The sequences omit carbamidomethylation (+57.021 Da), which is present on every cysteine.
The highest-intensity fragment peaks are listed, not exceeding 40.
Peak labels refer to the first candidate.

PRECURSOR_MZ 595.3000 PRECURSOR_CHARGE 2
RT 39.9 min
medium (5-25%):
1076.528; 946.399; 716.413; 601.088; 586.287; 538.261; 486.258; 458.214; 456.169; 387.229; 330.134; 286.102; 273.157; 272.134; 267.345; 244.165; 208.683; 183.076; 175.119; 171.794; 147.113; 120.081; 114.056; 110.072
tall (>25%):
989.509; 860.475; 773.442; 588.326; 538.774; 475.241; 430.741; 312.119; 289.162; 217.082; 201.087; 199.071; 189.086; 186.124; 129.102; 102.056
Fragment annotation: {"860.475": "y8", "588.326": "y5", "475.241": "y4", "773.442": "y7", "289.162": "y3", "430.741": "y8^2", "538.774": "y10^2", "102.056": "imm(E)", "312.119": "b3-H2O", "199.071": "SE-H2O internal", "989.509": "y9", "201.087": "b2", "186.124": "GK internal", "217.082": "SE internal", "189.086": "SE-CO internal", "175.119": "y1", "716.413": "y6", "387.229": "y7^2", "114.056": "b1", "486.258": "y9-H2O^2", "183.076": "b2-H2O", "273.157": "SGK internal", "586.287": "precursor-H2O^2", "458.214": "y4-NH3", "330.134": "b3", "456.169": "b5-H2O", "272.134": "y3-NH3"}
What it could be: {"(ac)-ASESGKLWGGR": "almost certain, 99%"}
Elemental formula: C51H80N16O17
Error: -2.8 ppm
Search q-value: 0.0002
From protein: Argininosuccinate lyase (ASL, P04424)
Neutral mass: 1188.585 Da

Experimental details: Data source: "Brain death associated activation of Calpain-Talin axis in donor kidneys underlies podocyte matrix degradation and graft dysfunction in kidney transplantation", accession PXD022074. The sample analysed here came from Homo sapiens. Recorded for this sample: run type: fraction series; material: kidney cortex biopsy, pooled; fraction: gel slice 13. Peptides were generated by digestion with trypsin. Instrument of acquisition: Q Exactive HF.